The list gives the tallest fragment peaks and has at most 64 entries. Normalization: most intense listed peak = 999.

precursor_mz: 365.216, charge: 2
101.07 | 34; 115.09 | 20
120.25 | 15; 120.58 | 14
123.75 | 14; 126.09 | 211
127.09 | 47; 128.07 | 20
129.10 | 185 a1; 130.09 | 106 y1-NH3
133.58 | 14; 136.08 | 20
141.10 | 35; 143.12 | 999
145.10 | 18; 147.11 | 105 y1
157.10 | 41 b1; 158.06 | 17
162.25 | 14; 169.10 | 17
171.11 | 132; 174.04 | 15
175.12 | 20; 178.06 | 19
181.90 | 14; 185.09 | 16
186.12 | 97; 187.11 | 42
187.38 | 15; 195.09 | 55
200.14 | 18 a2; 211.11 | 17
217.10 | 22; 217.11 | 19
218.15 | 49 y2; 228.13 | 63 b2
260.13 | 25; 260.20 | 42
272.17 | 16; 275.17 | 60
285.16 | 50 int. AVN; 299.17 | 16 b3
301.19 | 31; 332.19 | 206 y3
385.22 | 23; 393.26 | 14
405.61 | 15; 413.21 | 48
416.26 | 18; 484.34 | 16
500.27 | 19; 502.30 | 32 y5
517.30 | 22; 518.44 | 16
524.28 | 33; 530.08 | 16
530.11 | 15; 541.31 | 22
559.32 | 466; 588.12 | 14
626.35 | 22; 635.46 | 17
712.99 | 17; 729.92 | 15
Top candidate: (+57.02)-VAAVNAK (0.70)

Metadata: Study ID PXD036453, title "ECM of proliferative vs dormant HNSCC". Species in the dataset: Homo sapiens and Mus musculus. Sample conditions: strain: HEp3; material: tumor xenograft; health: head and neck squamous cell carcinoma; tumor state: proliferative; extract: decellularized ECM-enriched insoluble fraction. Proteolysis: trypsin. Spectra were acquired on LTQ Orbitrap Velos.